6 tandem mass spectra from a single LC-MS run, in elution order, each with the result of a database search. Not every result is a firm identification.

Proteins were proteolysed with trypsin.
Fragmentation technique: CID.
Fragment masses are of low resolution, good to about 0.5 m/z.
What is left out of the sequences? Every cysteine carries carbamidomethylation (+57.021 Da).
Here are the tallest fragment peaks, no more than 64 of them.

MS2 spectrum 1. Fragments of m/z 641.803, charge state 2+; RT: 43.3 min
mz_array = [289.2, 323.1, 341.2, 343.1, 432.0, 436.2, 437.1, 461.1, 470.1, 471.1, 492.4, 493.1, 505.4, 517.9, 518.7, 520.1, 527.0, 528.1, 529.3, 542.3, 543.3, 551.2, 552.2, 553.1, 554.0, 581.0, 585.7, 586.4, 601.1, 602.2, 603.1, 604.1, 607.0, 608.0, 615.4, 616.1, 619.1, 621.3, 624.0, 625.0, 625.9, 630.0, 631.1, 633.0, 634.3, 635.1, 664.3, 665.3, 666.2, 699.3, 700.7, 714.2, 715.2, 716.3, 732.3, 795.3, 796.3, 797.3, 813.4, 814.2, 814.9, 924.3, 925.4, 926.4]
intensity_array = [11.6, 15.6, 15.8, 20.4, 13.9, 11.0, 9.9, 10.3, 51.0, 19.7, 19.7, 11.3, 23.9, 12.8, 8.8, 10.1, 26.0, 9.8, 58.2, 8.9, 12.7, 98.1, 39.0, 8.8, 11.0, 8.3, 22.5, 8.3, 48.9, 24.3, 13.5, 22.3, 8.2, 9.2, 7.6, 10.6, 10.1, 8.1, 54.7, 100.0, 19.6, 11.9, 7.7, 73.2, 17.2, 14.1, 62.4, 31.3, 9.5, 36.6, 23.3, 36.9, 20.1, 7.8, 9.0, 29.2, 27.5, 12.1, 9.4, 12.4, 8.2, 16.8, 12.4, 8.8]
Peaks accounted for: 289.2 is y3 +AAK, 436.2 is y4 +F, 551.2 is y5 +D, 664.3 is y6 +I, 795.3 is y7 +M, 924.3 is y8 +E, 619.1 is b5, 732.3 is b6 +I, 341.2 is b3-H2O, 470.1 is b4-H2O, 601.1 is b5-H2O, 714.2 is b6-H2O, 633.0 is p-H2O 2+, 552.2 is y5 isotope, 602.2 is b5-H2O isotope, 665.3 is y6 isotope, 925.4 is y8 isotope
Peptide call: ETQEMIDFAAK
Estimated probability: 75%
Other contenders: ETQEMLDFAAK [20%]
I/L variants: identical fragment masses.

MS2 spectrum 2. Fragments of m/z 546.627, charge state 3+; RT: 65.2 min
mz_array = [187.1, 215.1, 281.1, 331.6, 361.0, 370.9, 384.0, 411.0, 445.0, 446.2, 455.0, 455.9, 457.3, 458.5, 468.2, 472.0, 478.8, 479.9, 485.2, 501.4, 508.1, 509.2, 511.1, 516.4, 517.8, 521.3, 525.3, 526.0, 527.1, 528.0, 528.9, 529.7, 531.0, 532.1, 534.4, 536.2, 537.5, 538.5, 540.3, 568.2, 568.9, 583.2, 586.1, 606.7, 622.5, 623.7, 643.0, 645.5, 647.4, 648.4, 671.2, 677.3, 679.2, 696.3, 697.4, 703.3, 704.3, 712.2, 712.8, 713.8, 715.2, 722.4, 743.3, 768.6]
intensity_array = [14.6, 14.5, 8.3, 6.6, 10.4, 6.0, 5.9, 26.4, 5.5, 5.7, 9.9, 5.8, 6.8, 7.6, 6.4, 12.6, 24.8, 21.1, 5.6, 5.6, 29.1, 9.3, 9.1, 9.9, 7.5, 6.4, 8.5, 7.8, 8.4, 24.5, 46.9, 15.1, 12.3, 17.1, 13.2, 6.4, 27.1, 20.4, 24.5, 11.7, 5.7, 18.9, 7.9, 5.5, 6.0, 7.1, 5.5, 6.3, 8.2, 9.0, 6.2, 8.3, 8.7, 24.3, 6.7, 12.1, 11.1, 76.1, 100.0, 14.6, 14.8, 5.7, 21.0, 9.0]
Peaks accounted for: 468.2 is y4, 583.2 is y5 +D, 696.3 is y6 +L, 527.1 is y9 2+ +KEV, 712.8 is y12 2+ +EEI, 215.1 is b2 +TL, 472.0 is b8 2+, 568.2 is b5-H2O, 187.1 is a2
Peptide call: TLEEIKEVLDYASK
Estimated probability: 90%
PTMs: none; Cleavages seen: 5 of 13; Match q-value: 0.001

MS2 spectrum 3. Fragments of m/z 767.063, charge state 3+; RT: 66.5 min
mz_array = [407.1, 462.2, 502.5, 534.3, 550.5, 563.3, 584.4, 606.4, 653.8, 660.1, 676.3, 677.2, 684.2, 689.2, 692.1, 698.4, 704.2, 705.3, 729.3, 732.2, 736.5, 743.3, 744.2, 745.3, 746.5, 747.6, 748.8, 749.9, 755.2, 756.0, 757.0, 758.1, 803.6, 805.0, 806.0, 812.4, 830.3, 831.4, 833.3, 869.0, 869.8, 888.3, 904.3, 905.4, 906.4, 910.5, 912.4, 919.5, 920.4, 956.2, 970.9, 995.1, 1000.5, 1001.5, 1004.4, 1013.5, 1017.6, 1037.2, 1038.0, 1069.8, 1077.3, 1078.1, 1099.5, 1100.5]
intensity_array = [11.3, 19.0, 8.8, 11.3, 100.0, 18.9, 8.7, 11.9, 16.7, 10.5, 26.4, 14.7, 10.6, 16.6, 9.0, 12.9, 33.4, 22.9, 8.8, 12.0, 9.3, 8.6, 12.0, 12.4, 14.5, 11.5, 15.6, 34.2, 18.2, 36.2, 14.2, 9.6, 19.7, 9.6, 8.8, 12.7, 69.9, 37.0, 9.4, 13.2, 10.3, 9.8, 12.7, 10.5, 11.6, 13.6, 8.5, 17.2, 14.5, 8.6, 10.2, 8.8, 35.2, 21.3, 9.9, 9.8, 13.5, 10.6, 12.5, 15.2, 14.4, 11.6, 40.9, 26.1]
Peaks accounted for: 462.2 is y4, 563.3 is y5 +T, 676.3 is y6 +I, 904.3 is y8 +DL, 1004.4 is b9, 584.4 is b10 2+ +Y, 698.4 is b12 2+ +EV, 756.0 is b13 2+ +D, 812.4 is b14 2+ +L, 869.0 is b15 2+ +I, 919.5 is b16 2+ +T, 1077.3 is b19 2+ +TLT, 677.2 is y6 isotope
Peptide call: SRETVSQTDYEVDLITTLTK
Estimated probability: 75%
Other contenders: another sequence or form [25%]

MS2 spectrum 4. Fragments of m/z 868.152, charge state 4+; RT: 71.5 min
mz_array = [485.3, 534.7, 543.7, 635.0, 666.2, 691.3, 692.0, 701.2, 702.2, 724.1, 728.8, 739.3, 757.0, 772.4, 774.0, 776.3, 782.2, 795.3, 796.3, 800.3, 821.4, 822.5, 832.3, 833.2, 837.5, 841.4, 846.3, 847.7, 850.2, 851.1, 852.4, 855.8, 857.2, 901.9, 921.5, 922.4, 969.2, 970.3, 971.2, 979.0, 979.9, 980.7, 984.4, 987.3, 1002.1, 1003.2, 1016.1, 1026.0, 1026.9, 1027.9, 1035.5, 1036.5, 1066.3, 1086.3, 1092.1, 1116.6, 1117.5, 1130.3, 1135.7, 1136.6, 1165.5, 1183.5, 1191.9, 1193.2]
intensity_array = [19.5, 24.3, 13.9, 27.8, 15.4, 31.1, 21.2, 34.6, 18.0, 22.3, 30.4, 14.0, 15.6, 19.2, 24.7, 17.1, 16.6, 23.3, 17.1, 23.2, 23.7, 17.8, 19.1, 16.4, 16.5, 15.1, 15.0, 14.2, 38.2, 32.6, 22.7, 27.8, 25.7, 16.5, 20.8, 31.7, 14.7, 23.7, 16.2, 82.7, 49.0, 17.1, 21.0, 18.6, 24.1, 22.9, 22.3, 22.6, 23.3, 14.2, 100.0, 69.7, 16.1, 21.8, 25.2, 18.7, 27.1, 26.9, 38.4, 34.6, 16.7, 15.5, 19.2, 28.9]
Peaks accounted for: 922.4 is y15 2+, 691.3 is y17 3+ +LD, 728.8 is y18 3+ +L, 772.4 is b6, 987.3 is b8 +QS, 1086.3 is b9 +V, 543.7 is b9 2+, 757.0 is b13 2+
Peptide call: [Gln->pyro-Glu]-QCHEAYQSVLSLLDEANEMHEQQENEVKK
Estimated probability: 75%
Other contenders: another sequence or form [25%]

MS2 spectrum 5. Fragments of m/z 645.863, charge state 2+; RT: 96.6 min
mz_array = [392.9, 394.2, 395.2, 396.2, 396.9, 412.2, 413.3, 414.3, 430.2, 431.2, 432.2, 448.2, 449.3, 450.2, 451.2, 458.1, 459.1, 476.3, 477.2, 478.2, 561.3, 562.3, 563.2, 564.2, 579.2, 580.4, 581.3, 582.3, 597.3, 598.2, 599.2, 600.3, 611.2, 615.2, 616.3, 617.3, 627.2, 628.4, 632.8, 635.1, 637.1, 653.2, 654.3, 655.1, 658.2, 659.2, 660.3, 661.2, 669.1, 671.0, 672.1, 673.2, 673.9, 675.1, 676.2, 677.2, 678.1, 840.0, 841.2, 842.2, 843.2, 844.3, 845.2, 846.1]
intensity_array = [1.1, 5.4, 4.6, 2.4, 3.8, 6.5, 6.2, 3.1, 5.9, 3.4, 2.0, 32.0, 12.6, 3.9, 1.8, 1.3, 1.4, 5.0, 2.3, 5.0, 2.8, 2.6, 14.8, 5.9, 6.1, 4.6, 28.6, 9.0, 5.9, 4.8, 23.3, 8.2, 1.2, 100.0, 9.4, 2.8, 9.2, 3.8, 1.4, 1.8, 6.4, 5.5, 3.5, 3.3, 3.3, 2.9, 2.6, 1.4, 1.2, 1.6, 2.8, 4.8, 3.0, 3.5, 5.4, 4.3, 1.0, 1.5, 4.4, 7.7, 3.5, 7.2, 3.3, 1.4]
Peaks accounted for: -
Peptide call: unidentified

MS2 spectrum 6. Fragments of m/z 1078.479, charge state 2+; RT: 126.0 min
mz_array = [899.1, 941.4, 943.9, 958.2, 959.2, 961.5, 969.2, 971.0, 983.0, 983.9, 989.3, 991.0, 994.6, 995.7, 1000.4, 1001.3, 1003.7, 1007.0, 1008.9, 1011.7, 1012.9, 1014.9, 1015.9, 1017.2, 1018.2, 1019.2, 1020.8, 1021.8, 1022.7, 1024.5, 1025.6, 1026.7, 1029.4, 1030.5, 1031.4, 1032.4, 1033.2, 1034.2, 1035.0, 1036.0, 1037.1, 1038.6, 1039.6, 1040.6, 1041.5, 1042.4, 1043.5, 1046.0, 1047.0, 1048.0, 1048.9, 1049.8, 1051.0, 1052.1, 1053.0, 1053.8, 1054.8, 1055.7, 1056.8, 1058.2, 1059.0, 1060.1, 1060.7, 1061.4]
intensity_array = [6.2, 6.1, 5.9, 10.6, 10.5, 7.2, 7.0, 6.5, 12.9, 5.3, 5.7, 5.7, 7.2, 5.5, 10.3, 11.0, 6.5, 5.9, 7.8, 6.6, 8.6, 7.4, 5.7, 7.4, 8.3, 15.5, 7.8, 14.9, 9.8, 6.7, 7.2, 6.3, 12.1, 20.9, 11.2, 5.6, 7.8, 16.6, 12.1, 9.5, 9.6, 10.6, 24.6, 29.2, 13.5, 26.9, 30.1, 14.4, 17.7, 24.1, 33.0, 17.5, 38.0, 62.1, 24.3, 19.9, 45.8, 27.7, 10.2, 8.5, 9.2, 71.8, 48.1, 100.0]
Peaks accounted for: -
Peptide call: none found